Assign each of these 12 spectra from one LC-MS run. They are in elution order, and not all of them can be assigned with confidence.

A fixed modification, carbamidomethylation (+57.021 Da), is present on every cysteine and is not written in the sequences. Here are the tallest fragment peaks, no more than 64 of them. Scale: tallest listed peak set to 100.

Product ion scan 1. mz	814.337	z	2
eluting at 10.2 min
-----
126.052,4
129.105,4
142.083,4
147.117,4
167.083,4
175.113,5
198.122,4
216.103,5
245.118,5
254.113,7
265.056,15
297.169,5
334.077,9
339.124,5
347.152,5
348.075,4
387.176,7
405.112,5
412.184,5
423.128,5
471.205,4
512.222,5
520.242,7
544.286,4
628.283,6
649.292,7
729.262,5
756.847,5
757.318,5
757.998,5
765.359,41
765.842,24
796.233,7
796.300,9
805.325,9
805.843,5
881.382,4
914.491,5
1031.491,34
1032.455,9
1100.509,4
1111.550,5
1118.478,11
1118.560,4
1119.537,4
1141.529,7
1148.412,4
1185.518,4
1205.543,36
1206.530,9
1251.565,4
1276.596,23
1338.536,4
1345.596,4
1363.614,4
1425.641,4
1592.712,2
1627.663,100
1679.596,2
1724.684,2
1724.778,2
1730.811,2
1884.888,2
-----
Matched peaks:
167.083,b2-H3PO4
254.113,b3-H3PO4
265.056,b2
334.077,b3-H2O
405.112,b4-H2O
412.184,b5-H3PO4
423.128,b4
649.292,y5
765.359,p-H3PO4^2+
805.325,p-H2O^2+
1031.491,y9
1100.509,y10-H2O
1205.543,y11
1276.596,y12
1338.536,b13
1345.596,y13-H2O
1363.614,y13
1627.663,p
Putative IDs:
#1 S(+79.97)PSASSPADVEMVDR (prob. 99%)
Calculated mass: 1626.6597 Da

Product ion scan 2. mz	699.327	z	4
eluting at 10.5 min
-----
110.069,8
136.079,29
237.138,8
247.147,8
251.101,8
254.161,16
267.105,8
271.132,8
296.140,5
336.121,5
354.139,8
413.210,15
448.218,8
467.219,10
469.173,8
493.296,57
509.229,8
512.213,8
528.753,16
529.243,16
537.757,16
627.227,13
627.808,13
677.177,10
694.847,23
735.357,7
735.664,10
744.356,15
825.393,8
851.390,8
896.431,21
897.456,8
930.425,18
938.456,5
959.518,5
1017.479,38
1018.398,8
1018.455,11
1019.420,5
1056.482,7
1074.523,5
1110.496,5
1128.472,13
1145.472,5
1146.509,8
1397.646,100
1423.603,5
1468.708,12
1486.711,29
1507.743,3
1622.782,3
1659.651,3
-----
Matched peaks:
110.069,Imm-H
237.138,b2-NH3
254.161,b2
296.140,b4^2+
354.139,internal SEH
493.296,b4-H3PO4
509.229,y9^2+
528.753,b9-H2O^2+
529.243,b9-NH3^2+
537.757,b9^2+
627.808,b11-H2O^2+
735.357,y20^3+
744.356,y6
825.393,b14^2+
930.425,y8
1017.479,y9
1056.482,b9-H2O
1074.523,b9
1397.646,p^2+
1423.603,y12
1468.708,b13-H2O
1486.711,b13
Putative IDs:
#1 RPRT(+79.97)PPSTTPTVDYQSADSEHLMK (prob. 85%)
Calculated mass: 2793.2793 Da

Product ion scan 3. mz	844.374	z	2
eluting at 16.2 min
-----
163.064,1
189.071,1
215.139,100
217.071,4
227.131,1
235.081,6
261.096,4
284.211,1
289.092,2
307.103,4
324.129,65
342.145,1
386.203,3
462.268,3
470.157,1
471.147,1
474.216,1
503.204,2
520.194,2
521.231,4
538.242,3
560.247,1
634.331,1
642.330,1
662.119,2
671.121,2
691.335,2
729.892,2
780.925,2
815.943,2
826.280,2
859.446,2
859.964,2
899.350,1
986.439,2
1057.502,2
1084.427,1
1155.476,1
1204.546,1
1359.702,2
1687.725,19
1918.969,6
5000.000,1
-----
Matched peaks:
386.203,b4
899.350,y8
1057.502,y11-H3PO4
1084.427,y10
1155.476,y11
Putative IDs:
#1 SINAFAANAEQS(+79.97)ATGR (prob. 65%)
#2 SINAFAANAEQSAT(+79.97)GR (prob. 25%)
Localization is not certain.

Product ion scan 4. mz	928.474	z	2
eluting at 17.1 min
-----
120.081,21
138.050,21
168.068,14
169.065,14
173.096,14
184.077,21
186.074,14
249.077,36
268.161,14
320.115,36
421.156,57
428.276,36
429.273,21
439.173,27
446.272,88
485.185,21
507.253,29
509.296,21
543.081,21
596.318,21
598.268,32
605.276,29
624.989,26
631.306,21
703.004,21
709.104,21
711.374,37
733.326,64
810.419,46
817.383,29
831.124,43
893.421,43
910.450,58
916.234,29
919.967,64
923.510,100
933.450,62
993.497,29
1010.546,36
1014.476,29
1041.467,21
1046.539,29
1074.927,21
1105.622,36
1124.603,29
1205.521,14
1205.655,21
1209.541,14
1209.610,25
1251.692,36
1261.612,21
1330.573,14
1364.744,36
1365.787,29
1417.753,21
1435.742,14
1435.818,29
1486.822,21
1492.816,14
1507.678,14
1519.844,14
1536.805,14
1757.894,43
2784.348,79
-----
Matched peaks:
421.156,y4
485.185,internal PEEE
598.268,internal PEEEL
605.276,y6
733.326,y7
810.419,b7
919.967,p-NH3^2+
923.510,b8
933.450,y9
1010.546,b9
1046.539,y10
1105.622,b10-H2O
1251.692,b11
1364.744,b12
1435.818,b13
1519.844,b14-NH3
Putative IDs:
#1 VIPEEELLSLQLATADD (prob. 90%)
Calculated mass: 1854.9462 Da

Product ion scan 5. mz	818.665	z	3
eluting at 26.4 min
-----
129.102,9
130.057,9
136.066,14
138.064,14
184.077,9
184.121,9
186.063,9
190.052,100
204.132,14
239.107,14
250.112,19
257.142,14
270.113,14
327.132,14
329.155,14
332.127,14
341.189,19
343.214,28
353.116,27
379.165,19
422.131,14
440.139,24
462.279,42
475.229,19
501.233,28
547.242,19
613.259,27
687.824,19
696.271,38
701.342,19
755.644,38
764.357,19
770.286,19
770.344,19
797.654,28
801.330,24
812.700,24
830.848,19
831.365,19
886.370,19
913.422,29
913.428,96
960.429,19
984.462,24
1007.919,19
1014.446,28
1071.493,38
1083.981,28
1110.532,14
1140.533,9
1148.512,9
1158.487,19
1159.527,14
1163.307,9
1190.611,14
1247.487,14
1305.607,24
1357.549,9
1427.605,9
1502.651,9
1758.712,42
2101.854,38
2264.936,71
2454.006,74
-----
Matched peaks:
129.102,y1-H2O
190.052,b1
204.132,y2
341.189,y3
353.116,b2
379.165,internal YSQ
422.131,b3-H2O
501.233,y4
696.271,b5
701.342,y6
913.422,y8
984.462,y9
1007.919,y19^2+
1071.493,y10
1083.981,y21-H3PO4^2+
1140.533,y11-H2O
1305.607,y12
1502.651,y15-H3PO4
1758.712,y17
2101.854,y20
2264.936,y21
Putative IDs:
#1 (+42.01)-M(+15.99)YSQQGTGAS(+79.97)FSSAPDSICHGK (prob. 65%)
#2 (+42.01)-M(+15.99)YSQQGTGASFS(+79.97)SAPDSICHGK (prob. 20%)
#3 (+42.01)-M(+15.99)YSQQGT(+79.97)GASFSSAPDSICHGK (prob. 10%)
Localization is not certain.

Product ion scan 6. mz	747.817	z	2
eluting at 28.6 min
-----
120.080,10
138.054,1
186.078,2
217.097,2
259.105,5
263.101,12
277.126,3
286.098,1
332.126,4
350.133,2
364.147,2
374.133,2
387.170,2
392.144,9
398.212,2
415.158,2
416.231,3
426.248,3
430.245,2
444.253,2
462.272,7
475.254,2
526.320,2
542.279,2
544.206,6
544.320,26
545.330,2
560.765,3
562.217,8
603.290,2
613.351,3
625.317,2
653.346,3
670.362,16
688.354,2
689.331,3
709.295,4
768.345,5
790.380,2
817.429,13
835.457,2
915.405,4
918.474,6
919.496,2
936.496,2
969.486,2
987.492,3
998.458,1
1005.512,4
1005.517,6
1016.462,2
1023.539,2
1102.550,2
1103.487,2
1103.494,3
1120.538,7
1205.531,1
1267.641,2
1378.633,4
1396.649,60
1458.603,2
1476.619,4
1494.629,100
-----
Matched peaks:
120.080,Imm-F
259.105,b2-H2O
332.126,internal FDS-H2O
350.133,internal FDS
364.147,a3
374.133,b3-H2O
392.144,b3
398.212,internal PGSR
430.245,y4-NH3
526.320,y5-H2O
544.320,y5
560.765,y11-H3PO4^2+
562.217,b5-H2O
613.351,y6-H3PO4
670.362,y7-H3PO4
709.295,b6-H2O
768.345,y7
817.429,y8-H3PO4
915.405,y8
918.474,y9-H3PO4
998.458,y9-H2O
1005.512,y10-H3PO4
1016.462,y9
1103.487,y10
1120.538,y11-H3PO4
1494.629,p
Putative IDs:
#1 (+42.01)-SFDSTFGS(+79.97)PGSRK (prob. 99%)
Calculated mass: 1493.6188 Da

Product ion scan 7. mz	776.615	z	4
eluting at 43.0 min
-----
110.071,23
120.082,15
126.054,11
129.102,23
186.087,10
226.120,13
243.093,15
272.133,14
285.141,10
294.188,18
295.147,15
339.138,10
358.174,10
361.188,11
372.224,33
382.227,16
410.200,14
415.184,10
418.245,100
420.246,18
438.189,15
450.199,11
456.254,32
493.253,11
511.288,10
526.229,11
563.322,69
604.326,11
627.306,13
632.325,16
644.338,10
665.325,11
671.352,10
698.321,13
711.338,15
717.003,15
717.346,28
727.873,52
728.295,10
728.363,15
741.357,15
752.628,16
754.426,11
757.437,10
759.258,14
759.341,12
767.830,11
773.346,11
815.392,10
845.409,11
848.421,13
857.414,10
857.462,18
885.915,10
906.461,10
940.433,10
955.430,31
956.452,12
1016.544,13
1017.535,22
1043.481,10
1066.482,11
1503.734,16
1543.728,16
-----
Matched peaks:
110.071,Imm-H
120.082,Imm-F
129.102,y1-H2O
272.133,b2
456.254,b4
493.253,y9-H3PO4^2+
563.322,y5
717.003,b17^3+
717.346,b6
773.346,b12^2+
857.462,y8-H3PO4
885.915,b14^2+
955.430,y8
1066.482,b17-NH3^2+
Putative IDs:
#1 RDLAM(+15.99)NKFDWDHPQHLQPQS(+79.97)PTAFK (prob. 90%)
Calculated mass: 3102.4171 Da

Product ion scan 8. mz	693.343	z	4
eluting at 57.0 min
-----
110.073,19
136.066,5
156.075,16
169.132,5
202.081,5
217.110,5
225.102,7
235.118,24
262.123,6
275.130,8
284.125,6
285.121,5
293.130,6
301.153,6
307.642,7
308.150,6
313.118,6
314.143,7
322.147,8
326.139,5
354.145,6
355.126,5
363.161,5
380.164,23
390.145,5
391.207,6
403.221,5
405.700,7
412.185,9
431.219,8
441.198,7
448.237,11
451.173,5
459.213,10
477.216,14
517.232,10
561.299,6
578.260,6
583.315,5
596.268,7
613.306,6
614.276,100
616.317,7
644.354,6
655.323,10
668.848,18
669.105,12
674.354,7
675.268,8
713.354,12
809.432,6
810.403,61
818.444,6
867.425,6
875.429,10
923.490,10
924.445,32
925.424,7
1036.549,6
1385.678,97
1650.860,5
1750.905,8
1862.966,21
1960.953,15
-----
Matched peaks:
110.073,Imm-H
156.075,y1
235.118,internal PH
284.125,b3-H3PO4
293.130,y2
307.642,y5^2+
380.164,y3
391.207,internal PVGH
405.700,y7^2+
412.185,b4-H3PO4
459.213,internal PHSH
517.232,y4
596.268,y5-H2O
614.276,y5
668.848,p-H3PO4^4+
669.105,p-H3PO4^4+ isotope
713.354,y6
810.403,y7
818.444,b16-H3PO4^2+
867.425,b16^2+
923.490,y8
924.445,b17^2+
1385.678,p^2+
1862.966,b18-H3PO4
1960.953,b18
Putative IDs:
#1 VDS(+79.97)QSSLKPVGHGITFNLPVPHSHH (prob. 50%)
#2 VDSQSSLKPVGHGIT(+79.97)FNLPVPHSHH (prob. 15%)
#3 VDSQSS(+79.97)LKPVGHGITFNLPVPHSHH (prob. 15%)
#4 VDSQS(+79.97)SLKPVGHGITFNLPVPHSHH (prob. 10%)
Localization is not certain.

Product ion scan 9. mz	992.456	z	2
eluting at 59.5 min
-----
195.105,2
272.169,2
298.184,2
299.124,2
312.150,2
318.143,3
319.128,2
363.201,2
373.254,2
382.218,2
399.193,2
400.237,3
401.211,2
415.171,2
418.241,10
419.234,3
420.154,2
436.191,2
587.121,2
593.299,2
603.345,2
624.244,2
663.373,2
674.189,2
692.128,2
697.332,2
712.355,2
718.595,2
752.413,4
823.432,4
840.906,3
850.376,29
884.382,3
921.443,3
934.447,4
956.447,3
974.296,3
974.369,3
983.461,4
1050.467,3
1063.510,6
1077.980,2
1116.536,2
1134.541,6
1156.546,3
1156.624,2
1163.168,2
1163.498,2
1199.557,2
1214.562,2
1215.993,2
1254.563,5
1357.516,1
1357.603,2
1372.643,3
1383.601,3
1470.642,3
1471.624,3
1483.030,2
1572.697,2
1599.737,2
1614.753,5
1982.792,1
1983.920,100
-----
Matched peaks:
272.169,y2
712.355,b7-H2O
752.413,y8-H3PO4
823.432,y9-H3PO4
850.376,y8
934.447,b9
983.461,p-H2O^2+
1050.467,y10
1063.510,b10
1116.536,b11-H2O
1134.541,b11
1254.563,y12
1357.603,b14-H2O
1372.643,y14-H3PO4
1383.601,y13
1470.642,y14
1614.753,b17-H3PO4
1983.920,p
Putative IDs:
#1 LSIAESEGFEAPGSVAS(+79.97)PR (prob. 80%)
#2 LSIAESEGFEAPGS(+79.97)VASPR (prob. 10%)
Localization is not certain.

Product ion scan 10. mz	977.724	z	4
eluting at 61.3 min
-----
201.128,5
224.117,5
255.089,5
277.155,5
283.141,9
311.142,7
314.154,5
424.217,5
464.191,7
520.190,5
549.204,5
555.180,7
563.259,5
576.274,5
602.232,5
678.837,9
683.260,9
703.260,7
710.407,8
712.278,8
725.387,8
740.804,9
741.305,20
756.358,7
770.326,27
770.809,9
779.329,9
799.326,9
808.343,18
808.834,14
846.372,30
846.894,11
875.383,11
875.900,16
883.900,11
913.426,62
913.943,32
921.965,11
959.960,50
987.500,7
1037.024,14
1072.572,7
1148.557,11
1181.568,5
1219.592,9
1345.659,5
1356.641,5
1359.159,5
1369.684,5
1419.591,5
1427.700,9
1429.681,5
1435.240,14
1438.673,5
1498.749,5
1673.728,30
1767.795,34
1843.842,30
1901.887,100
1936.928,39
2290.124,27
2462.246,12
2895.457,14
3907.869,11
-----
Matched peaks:
283.141,a2
311.142,b2
424.217,b3
678.837,y11^2+
725.387,b6
1148.557,y9
1219.592,y10
1356.641,y11
1427.700,y12
1498.749,y13
2290.124,y20
2462.246,y22
3907.869,p
Putative IDs:
#1 FYLSTISDTDTTTTAM(+15.99)AVFEVVAAHAPNEEYIVER (prob. 90%)
Calculated mass: 3906.8510 Da

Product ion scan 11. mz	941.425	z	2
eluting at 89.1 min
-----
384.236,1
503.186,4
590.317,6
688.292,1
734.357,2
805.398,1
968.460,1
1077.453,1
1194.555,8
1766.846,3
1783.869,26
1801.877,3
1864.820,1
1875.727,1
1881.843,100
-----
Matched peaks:
384.236,b3
590.317,b5-H3PO4
688.292,b5
734.357,y7
805.398,y8
968.460,y9
1077.453,b8
1194.555,y11
1881.843,p
Putative IDs:
#1 NIRHS(+79.97)PEYAPYQGGGR (prob. 90%)
Calculated mass: 1880.8319 Da

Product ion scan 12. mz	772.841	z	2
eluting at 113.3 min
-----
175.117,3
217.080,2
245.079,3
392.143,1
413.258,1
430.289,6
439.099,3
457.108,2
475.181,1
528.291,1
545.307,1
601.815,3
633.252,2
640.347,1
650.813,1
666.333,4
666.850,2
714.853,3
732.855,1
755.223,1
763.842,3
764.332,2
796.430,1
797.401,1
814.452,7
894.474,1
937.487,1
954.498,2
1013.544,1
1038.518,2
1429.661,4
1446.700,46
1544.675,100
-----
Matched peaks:
175.117,y1
217.080,a2
245.079,b2
392.143,b3
413.258,y3-NH3
430.289,y3
475.181,b4-H2O
528.291,y4-NH3
545.307,y4
601.815,y11-H3PO4^2+
633.252,b6-H3PO4
650.813,y11^2+
666.333,y12-H3PO4^2+
763.842,p-H2O^2+
764.332,p-NH3^2+
796.430,y7-H2O
814.452,y7
954.498,y9-H3PO4
1429.661,y12
1544.675,p
Putative IDs:
#1 DEFTAS(+79.97)PTADVRR (prob. 90%)
#2 DEFT(+79.97)ASPTADVRR (prob. 5%)
Localization is not certain.
Calculated mass: 1543.6668 Da

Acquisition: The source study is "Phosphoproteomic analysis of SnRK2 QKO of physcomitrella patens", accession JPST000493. The sample: organism: Physcomitrella patens. Protease used: trypsin. MS instrument: TripleTOF 5600.